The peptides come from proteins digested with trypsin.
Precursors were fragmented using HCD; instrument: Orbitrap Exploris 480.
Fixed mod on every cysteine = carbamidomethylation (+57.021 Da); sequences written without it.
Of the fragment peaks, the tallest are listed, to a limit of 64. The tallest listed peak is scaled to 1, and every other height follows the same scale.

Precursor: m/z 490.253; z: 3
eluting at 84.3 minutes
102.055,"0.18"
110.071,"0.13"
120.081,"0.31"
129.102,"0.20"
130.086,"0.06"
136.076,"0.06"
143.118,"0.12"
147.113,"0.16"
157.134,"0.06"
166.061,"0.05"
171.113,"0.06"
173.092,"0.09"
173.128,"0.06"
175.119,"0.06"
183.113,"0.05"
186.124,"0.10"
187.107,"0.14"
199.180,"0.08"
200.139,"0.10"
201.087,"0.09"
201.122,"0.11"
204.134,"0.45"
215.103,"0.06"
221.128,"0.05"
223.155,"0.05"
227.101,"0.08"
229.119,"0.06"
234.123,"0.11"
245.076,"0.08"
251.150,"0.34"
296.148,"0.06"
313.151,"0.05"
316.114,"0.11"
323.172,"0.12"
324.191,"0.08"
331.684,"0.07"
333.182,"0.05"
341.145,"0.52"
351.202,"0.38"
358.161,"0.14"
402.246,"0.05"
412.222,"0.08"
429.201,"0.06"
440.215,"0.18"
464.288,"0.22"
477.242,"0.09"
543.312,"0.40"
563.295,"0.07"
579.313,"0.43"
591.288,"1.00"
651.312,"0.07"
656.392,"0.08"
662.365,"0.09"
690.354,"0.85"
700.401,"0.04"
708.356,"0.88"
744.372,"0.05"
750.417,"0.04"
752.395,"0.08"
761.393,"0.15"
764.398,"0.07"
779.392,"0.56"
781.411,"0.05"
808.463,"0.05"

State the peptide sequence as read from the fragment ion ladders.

The precursor at m/z 490.253 with charge 3+ has a neutral mass of 1467.737 Da.

y series | from C-terminus | start H2O + H+ (19.018):
y1 147.113: +128.095 = K
y2 204.134: +57.021 = G
y3 351.202: +147.068 = F
y4 464.288: +113.086 = L/I
y5 579.313: +115.025 = D
y6 708.356: +129.043 = E
y7 779.392: +71.036 = A
Going from the last y ion to the whole peptide (MH+): 689.35 = a gap of unknown composition

Starting from a proton (1.007), the b series reads from the N-terminus:
b2 251.150: +250.143 = tentatively H + L/I, order unknown
b4 477.242: +226.092 = tentatively E + P, order unknown
b5 591.288: +114.046 = N
b6 690.354: +99.066 = V
b7 761.393: +71.039 = A

The steps fix {250.143}{226.092}NVAEDLFGK, where a mass stands for residues that they leave open. L = Leu or Ile.

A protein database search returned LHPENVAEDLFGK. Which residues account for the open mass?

250.143 = LH (calculated 250.143)
226.092 = PE (calculated 226.095)
Calculated mass 1467.736 Da; observed 1467.737 Da.

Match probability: 99%
Fragment assignments: 102.055 -> immonium E, 110.071 -> immonium H, 120.081 -> immonium F, 129.102 -> y1-H2O, 130.086 -> y1-NH3, 143.118 -> internal VA-CO, 147.113 -> y1, 171.113 -> internal VA, 173.092 -> internal AE-CO, 186.124 -> y2-H2O, 187.107 -> y2-NH3, 201.087 -> internal AE, 201.122 -> internal DL-CO, 204.134 -> y2, 223.155 -> a2, 227.101 -> internal PE, 229.119 -> internal DL, 245.076 -> internal ED, 251.150 -> b2, 296.148 -> b5^2, 316.114 -> internal AED, 341.145 -> internal PEN, 351.202 -> y3, 358.161 -> internal EDL, 440.215 -> internal PENV, 464.288 -> y4, 477.242 -> b4, 563.295 -> a5, 579.313 -> y5, 591.288 -> b5, 662.365 -> a6, 690.354 -> b6, 708.356 -> y6, 744.372 -> b7-NH3, 761.393 -> b7, 779.392 -> y7